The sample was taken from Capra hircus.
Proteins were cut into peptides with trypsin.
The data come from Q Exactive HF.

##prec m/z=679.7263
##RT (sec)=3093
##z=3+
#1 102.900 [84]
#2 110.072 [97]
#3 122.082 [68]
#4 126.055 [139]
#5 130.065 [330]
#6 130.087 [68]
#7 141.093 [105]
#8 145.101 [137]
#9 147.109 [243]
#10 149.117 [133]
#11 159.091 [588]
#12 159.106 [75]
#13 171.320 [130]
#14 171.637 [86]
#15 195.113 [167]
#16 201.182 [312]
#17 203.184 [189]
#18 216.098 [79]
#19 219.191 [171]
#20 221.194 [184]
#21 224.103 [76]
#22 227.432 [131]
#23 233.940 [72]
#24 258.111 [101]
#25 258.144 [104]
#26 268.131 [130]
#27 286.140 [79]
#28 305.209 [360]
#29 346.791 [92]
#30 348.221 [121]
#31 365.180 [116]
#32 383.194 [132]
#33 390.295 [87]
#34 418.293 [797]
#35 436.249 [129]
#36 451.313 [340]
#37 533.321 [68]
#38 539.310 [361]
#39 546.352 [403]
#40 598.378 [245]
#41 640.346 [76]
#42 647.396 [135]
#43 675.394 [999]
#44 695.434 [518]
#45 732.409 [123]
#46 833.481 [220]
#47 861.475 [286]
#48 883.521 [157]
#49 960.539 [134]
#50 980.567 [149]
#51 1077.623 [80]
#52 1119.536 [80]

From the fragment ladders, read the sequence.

In neutral form, the 3+ precursor at m/z 679.7263 has a mass of 2036.157 Da.

Start at 19.018 (water plus a proton) and follow the y series from the C-terminus:
y1 451.313: +432.295 = K(+304.21)
y2 598.378: +147.065 = F
y3 695.434: +97.056 = P
y5 883.521: +188.087 = a gap that could be S + T
y6 980.567: +97.046 = P
y7 1077.623: +97.056 = P
MH+ exceeds the last y ion by 959.54, corresponding to a stretch that the mass alone does not identify

Beginning at a proton (1.007), read the b ions from the N-terminus:
b1 418.293: +417.286 = L/I with the terminal +304.21
b2 546.352: +128.059 = Q
b3 675.394: +129.042 = E
b4 861.475: +186.081 = W
b5 960.539: +99.064 = V

So far the sequence reads [+304.2054]-LQEWVPP{188.087}PFK[+304.2054], with masses in place of the unread parts. L is written for L/I.

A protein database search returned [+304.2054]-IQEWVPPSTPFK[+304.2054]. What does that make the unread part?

Gap 188.087 -> ST (188.080)
Calculated mass 2036.156 Da; observed 2036.157 Da.

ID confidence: 99%
Peak labels: {"451.313": "y1", "598.378": "y2", "695.434": "y3", "348.221": "y3(2+)", "883.521": "y5", "980.567": "y6", "1077.623": "y7", "539.310": "y7(2+)", "418.293": "b1", "546.352": "b2", "675.394": "b3", "861.475": "b4", "960.539": "b5", "390.295": "a1", "647.396": "a3", "833.481": "a4", "195.113": "internal PP", "286.140": "internal PST", "159.091": "immonium W", "305.209": "intact tag"}